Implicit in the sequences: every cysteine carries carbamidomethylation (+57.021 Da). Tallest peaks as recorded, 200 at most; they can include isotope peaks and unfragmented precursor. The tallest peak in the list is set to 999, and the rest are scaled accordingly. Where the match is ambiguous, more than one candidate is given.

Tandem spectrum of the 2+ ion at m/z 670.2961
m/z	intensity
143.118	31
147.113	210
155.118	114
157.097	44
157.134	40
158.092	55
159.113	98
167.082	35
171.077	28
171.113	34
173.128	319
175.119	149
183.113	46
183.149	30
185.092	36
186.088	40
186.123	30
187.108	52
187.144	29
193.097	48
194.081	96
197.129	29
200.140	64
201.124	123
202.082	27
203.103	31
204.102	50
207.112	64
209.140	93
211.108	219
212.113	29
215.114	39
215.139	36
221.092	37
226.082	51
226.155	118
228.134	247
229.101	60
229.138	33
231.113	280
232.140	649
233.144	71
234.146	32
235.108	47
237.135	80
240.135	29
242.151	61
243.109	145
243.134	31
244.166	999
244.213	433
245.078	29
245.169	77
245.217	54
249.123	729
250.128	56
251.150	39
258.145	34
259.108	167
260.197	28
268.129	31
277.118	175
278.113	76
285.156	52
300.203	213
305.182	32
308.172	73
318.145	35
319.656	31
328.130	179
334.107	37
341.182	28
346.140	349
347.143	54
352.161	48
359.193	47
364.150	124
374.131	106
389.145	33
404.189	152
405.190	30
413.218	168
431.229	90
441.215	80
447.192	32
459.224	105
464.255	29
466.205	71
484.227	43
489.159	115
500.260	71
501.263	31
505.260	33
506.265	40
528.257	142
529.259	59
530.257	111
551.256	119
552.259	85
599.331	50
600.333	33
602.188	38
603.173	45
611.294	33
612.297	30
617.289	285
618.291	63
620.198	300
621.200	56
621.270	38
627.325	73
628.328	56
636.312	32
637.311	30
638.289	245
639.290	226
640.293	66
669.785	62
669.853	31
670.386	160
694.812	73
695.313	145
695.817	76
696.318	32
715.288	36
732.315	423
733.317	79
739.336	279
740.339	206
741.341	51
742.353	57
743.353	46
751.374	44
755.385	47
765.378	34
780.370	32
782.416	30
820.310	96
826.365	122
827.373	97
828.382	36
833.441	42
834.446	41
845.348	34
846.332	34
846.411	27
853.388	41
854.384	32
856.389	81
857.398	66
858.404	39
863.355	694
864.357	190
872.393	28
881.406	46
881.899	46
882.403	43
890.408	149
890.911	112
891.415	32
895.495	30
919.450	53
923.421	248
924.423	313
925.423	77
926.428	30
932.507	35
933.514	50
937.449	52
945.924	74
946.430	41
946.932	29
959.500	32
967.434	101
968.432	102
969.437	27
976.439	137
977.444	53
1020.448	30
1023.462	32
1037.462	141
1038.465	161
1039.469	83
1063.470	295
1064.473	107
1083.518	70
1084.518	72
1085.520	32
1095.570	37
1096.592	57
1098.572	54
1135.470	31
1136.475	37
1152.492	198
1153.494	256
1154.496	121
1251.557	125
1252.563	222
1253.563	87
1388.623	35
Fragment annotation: 244.17 [y2+]; 249.12 [a2+]; 863.36 [y8+]; 732.32 [y7+]; 346.14 [b3-H2O+]; 1063.47 [y10+]; 617.29 [y6+]; 147.11 [y1+]; 864.36 [y8+ iso1]; 277.12 [b2+]; 259.11 [b2-H2O+]; 976.44 [y9+]; 364.15 [b3+]; 226.16 [y2-H2O+]; 530.26 [y5+]; 1064.47 [y10+ iso1]; 374.13 [int. DSGN]; 459.22 [b4-H2O+]; 733.32 [y7+ iso1]; 245.17 [y2+ iso1]; 618.29 [y6+ iso1]; 250.13 [a2+ iso1]; 347.14 [b3-H2O+ iso1]; 977.44 [y9+ iso1]; 359.19 [y3+]; 334.11 [int. MDS]; 715.29 [y7-NH3+]; 846.33 [y8-NH3+]; 845.35 [y8-H2O+]; 447.19 [int. SIMD]; 341.18 [y3-H2O+]
Matches:
- EFSIMDSGNDPK - confident
Molecular formula: C56H86N14O22S; Calculated monoisotopic mass: 1338.5762 Da; Precursor error: +1.1 ppm; Intensity explained: 30%; Protein: Actin-related protein 3, putative (EHI_198930, C4LWT9); Residues: 238-249; Organism: Entamoeba histolytica; Order taken from the database: E1-F2, G8-N9
Probably mixed in: VQGYGLHVDNPSTSFGDGR, charge 3, m/z 669.32; its peaks: 175.12 [y1+]; 228.13 [b2+]; 232.14 [y2+]; 285.16 [b3+]; 404.19 [y4+]; 551.26 [y5+]; 638.29 [y6+]; 739.34 [y7+]; 755.39 [b7+]; 826.37 [y8+]; 923.42 [y9+]; 1037.46 [y10+]; 1083.52 [b10+]; 1152.49 [y11+]; 1251.56 [y12+]; 1388.62 [y13+]

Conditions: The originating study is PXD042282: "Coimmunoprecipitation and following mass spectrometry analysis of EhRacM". Sample origin: Entamoeba histolytica HM-1:IMSS. Sample details: strain: HM-1:IMSS; material: trophozoites; genotype: empty vector (pEhEx-HA mock); treatment: DSP crosslinking; medium: BIS medium; extract: anti-HA co-immunoprecipitation eluate. The digesting enzyme was trypsin. The spectra were recorded on Orbitrap Fusion Lumos.